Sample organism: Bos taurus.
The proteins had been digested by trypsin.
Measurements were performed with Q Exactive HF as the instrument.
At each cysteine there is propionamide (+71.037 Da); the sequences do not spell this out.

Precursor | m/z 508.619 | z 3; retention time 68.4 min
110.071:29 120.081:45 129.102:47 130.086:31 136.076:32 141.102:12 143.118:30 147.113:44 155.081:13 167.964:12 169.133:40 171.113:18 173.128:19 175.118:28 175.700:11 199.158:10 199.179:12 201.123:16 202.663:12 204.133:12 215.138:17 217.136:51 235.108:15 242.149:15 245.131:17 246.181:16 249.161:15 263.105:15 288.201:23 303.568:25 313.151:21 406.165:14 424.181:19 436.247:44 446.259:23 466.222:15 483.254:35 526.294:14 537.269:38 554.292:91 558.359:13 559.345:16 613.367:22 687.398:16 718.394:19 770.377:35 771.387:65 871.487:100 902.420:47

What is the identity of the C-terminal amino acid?
Residue: lysine (K).

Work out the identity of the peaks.
147.113 (y1), 204.133 (y2), 446.259 (y4), 559.345 (y5), 687.398 (y6), 871.487 (y8), 436.247 (y8++), 483.254 (b5), 554.292 (b6), 129.102 (y1-H2O), 130.086 (y1-NH3), 466.222 (b5-NH3), 537.269 (b6-NH3), 171.113 (a2), 526.294 (a6), 313.151 (internal-PSQ)

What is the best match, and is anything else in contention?
PTGLNAVPSQILEGK [99%]

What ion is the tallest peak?
That's y8 at m/z 871.487, in other words the last 8 residues (PSQILEGK), charge 1+.

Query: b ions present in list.
b5 and b6.